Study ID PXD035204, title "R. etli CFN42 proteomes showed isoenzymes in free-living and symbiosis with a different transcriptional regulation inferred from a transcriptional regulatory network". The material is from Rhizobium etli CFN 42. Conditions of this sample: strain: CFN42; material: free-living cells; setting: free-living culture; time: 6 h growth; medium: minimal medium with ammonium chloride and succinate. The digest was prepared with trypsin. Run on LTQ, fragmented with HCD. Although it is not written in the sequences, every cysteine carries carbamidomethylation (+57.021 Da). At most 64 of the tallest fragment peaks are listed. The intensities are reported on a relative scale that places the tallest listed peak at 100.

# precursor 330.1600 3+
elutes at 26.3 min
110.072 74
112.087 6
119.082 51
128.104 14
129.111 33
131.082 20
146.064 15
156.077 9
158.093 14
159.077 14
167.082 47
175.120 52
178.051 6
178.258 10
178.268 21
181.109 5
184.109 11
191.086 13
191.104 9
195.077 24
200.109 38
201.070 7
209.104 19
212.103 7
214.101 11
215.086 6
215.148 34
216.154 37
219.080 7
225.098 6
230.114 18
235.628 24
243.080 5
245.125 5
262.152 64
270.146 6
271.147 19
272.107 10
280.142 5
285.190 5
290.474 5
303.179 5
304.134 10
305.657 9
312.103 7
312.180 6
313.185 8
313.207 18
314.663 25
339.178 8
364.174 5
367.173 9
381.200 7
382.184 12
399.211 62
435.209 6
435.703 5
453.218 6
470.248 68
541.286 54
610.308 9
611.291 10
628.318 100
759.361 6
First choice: TQMSAAHSR - 99%
PTMs: none
Mass error: +2.6 ppm
Intensity explained: 66%
Backbone bonds with an ion: 7 of 8
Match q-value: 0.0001
Source protein: 2-amino-3-ketobutyrate coenzyme A ligase (kbl, Q2K617)
Protein positions: 367-375
Protein's organism: Rhizobium etli
Residues whose order the peaks leave open: T1-Q2
Fragment matches:
110.072 74 <immonium H>
112.087 6 <immonium R-NH3>
119.082 51 <?>
128.104 14 <?>
129.111 33 <?>
131.082 20 <int. SA-CO>
146.064 15 <?>
156.077 9 <?>
158.093 14 <y1-NH3+>
159.077 14 <int. SA>
167.082 47 <?>
175.120 52 <y1+>
178.051 6 <?>
178.258 10 <?>
178.268 21 <?>
181.109 5 <int. AH-CO>
184.109 11 <?>
191.086 13 <int. MS-CO>
191.104 9 <y3-H2O++>
195.077 24 <?>
200.109 38 <y3++>
201.070 7 <int. MS-H2O>
209.104 19 <int. AH>
212.103 7 <b2-H2O+>
214.101 11 <?>
215.086 6 <?>
215.148 34 <?>
216.154 37 <?>
219.080 7 <int. MS>
225.098 6 <int. HS>
230.114 18 <b2+>
235.628 24 <y4++>
243.080 5 <?>
245.125 5 <y2-NH3+>
262.152 64 <y2+>
270.146 6 <?>
271.147 19 <y5++>
272.107 10 <?>
280.142 5 <int. AAH>
285.190 5 <?>
290.474 5 <?>
303.179 5 <?>
304.134 10 <?>
305.657 9 <y6-H2O++>
312.103 7 <?>
312.180 6 <?>
313.185 8 <?>
313.207 18 <?>
314.663 25 <y6++>
339.178 8 <?>
364.174 5 <?>
367.173 9 <int. SAAH>
381.200 7 <y3-H2O+>
382.184 12 <y3-NH3+>
399.211 62 <y3+>
435.209 6 <y8-H2O++>
435.703 5 <y8-NH3++>
453.218 6 <y4-NH3+>
470.248 68 <y4+>
541.286 54 <y5+>
610.308 9 <y6-H2O+>
611.291 10 <y6-NH3+>
628.318 100 <y6+>
759.361 6 <y7+>